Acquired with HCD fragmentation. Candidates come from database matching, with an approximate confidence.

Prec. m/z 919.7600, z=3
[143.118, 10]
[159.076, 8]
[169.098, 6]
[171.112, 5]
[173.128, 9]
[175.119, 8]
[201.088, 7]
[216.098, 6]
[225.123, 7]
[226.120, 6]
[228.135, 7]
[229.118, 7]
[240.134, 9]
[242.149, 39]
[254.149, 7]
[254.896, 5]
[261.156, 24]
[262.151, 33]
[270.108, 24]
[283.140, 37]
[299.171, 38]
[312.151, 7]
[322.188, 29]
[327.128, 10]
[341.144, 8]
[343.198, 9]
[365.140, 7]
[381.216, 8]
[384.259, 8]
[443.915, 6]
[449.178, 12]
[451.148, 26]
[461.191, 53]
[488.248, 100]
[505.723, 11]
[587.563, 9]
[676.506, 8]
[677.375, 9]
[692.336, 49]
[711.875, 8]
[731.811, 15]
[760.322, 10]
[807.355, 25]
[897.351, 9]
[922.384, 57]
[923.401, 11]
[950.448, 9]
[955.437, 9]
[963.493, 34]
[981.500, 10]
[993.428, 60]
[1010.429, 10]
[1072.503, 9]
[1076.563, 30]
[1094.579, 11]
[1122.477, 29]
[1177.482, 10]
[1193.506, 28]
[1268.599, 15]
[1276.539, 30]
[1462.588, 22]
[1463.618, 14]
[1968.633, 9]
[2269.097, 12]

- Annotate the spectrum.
  175.12 y1 +R, 262.15 y2 +S, 488.25 y4 +PE, 692.34 y6 +GF, 807.36 y7 +D, 922.38 y8 +D, 993.43 y9 +A, 1122.48 y10 +E, 1193.51 y11 +A, 1462.59 y14 +PGD, 731.81 y14 2+, 760.32 y15 2+ +G, 322.19 b3 +ALH, 981.50 b10, 1094.58 b11 +I, 923.40 y19-H2O 2+, 1010.43 y21-H2O 2+, 963.49 b10-H2O, 1076.56 b11-H2O, 143.12 int IG-CO, 171.11 int IG, 201.09 int AE, 229.12 int LD, 270.11 int PGD, 327.13 int GPGD, 341.14 int PGDA

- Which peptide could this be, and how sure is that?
  #1 ALHIGLDSSSIGSGPGDAEADDGFPESR, 0.99

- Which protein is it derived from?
  Rho-associated protein kinase 2 (ROCK2, O75116), residues 1125 to 1152.

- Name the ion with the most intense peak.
  The ion y4 gives the peak at m/z 488.248; it corresponds to the last 4 residues (PESR), charge 1+.

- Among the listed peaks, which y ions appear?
  y1, y2, y4, y6, y7, y8, y9, y10, y11, y14 and y15.